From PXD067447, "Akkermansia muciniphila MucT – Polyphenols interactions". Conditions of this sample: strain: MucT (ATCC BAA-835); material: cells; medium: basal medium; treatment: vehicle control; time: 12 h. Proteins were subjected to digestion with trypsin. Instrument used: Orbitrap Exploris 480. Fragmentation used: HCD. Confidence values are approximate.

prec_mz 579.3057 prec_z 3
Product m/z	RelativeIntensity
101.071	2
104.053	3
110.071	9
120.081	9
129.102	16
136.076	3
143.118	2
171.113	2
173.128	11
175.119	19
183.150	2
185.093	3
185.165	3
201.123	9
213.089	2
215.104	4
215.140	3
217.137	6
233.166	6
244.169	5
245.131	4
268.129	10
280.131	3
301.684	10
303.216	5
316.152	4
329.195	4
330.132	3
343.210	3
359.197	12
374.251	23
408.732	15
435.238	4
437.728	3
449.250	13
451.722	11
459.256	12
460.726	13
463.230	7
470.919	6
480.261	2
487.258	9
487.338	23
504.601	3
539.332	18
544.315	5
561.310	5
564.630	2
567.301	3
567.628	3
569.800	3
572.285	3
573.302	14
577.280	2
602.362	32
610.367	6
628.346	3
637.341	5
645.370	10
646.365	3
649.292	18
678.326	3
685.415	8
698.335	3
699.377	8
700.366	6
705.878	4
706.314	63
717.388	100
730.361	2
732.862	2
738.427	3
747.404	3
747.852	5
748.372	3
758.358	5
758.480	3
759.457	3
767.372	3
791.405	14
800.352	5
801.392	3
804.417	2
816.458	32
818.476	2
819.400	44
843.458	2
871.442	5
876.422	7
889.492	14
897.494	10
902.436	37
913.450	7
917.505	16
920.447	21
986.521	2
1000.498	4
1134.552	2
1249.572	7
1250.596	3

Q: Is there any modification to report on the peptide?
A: Yes, the peptide bears cyclisation to pyroglutamate on the N-terminus.

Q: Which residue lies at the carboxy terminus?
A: It is arginine (R).

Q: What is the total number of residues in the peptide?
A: It has 16 residues.

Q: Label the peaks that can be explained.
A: y1 +R 175.12 | y2 +K 303.22 | y3 +A 374.25 | y4 +I 487.34 | y4++ 244.17 | y5 +D 602.36 | y5++ 301.68 | y6 +D 717.39 | y6++ 359.20 | y7 +V 816.46 | y7++ 408.73 | y8 +T 917.51 | y8++ 459.26 | y10++ +GL 544.32 | y12++ +DA 637.34 | y13++ +H 705.88 | y13+++ 470.92 | y14+++ +T 504.60 | b4 463.23 | b6 +DA 649.29 | b7 +G 706.31 | b8 +L 819.40 | b9 +T 920.45 | b9++ 460.73 | b11 +VD 1134.55 | b12 +D 1249.57 | y6-H2O 699.38 | y6-NH3 700.37 | y15-NH3++ 804.42 | b8-H2O 801.39 | b9-H2O 902.44 | b9-H2O++ 451.72 | a4 435.24 | a8 791.41 | p-H2O+++ 573.30 | int(GL-CO) 143.12 | int(GL) 171.11 | int(TV-CO) 173.13 | int(TV) 201.12 | int(VD) 215.10 | int(LT) 215.14 | int(TVD) 316.15 | int(VDD) 330.13 | Imm-Q 101.07 | Imm-H 110.07

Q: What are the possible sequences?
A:
  [-17.0265]-QLTHDAGLTVDDIAKR	0.99
Likely also present: RTEQGWLEQAPLPGR [z=3] - y3 329.20 | y5 539.33 | y6 610.37 | y7 738.43 | b6 758.36 | b7 871.44